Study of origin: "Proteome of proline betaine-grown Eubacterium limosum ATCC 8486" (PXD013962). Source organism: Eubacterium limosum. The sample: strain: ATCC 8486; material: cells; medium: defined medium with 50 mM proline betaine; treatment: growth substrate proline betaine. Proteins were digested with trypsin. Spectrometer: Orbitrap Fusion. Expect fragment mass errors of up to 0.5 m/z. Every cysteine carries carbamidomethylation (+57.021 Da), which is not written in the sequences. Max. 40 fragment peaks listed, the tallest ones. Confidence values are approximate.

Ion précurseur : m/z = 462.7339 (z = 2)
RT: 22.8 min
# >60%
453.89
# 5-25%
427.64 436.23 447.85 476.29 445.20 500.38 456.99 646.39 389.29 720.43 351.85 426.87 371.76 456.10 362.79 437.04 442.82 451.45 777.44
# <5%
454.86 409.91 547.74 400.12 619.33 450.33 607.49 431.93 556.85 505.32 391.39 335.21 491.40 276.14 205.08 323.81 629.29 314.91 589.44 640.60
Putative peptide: FGTNGLGMK, probability 0.99
PTMs: none
Mass error: -0.3 ppm
Matched intensity: 36%
Backbone bonds with an ion: 4 of 8
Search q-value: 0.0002
Source protein: V-type ATP synthase subunit F (B2M23_17665, A0AAC9QXC4)
Order taken from the database: T3-N4, G5-L6, G7-K9
Fragment annotation:
y3: 335.21
y5: 505.32
y7: 720.43
y8: 777.44
b2: 205.08
b7-H2O: 629.29
precursor-H2O++: 453.89